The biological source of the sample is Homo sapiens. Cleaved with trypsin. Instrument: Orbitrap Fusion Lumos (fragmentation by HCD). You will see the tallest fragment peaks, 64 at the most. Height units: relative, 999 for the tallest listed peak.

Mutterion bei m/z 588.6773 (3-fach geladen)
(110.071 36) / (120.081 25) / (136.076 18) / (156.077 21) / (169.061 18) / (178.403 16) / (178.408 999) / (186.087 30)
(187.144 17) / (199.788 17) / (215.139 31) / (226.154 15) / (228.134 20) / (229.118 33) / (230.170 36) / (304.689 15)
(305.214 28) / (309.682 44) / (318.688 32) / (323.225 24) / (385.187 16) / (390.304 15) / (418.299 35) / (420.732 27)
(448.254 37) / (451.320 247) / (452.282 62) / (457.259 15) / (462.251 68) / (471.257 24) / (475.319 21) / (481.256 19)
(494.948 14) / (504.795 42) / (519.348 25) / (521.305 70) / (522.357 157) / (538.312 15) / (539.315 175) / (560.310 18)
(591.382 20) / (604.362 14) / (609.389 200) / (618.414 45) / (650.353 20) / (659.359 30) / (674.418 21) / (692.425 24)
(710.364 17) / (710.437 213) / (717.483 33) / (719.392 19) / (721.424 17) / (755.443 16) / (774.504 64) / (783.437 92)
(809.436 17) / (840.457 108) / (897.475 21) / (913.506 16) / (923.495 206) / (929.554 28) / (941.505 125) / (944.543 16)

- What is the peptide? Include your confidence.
  (tmtpro)-FSPFGTITSAK(tmtpro) (confidence 0.99)

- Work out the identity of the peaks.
  120.081 (imm(F)); 187.144 (internal TI-CO); 215.139 (internal TI); 305.214 (tag ion); 451.320 (y1); 452.282 (b1); 521.305 (b2-H2O); 522.357 (y2); 539.315 (b2); 591.382 (y3-H2O); 609.389 (y3); 692.425 (y4-H2O); 710.437 (y4); 755.443 (a4); 783.437 (b4); 840.457 (b5); 913.506 (a6); 923.495 (b6-H2O); 941.505 (b6)

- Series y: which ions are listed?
  y1, y2, y3 and y4.